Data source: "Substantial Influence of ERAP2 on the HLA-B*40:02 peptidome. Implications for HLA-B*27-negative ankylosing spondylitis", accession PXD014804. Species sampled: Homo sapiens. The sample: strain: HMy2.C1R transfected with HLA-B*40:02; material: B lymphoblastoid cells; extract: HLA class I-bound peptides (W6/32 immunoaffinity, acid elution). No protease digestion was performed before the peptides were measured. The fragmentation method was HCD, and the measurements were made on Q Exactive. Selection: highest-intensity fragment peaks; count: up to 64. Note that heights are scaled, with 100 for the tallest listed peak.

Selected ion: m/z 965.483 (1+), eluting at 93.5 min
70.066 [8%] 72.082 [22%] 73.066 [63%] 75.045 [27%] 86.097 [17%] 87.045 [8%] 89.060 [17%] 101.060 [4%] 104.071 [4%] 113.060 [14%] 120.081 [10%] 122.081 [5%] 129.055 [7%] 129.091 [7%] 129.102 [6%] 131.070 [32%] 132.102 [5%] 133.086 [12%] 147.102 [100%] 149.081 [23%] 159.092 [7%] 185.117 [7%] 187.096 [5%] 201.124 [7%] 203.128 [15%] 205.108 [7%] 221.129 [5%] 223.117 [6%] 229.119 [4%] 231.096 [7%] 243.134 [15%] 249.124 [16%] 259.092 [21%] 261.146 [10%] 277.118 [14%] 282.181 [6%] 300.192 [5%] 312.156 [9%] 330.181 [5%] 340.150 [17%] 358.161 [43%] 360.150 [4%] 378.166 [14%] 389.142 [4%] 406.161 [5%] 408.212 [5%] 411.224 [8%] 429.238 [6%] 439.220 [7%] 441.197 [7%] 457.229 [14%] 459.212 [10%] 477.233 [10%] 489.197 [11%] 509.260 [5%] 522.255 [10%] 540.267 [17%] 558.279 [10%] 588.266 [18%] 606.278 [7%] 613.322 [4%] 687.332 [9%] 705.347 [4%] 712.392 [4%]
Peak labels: 358.161: b3, 72.082: imm. V, 259.092: b2, 86.097: imm. L/I, 540.267: b5-H2O, 243.134: y2-H2O, 378.166: int. TFE, 457.229: b4, 120.081: imm. F, 558.279: b5, 477.233: int. VTFE, 261.146: y2, 687.332: b6-H2O, 439.220: b4-H2O, 231.096: a2, 429.238: a4, 282.181: int. VVT-H2O, 509.260: y4, 408.212: y3, 132.102: y1, 300.192: int. VVT, 705.347: b6
Rank 1: EEVVTFEL
Est. probability: 99%
Runners-up: n/a
Formula: C44H68N8O16; Theoretical neutral mass: 964.4753 Da; Bonds covered: 6 of 7; Taxon: Homo sapiens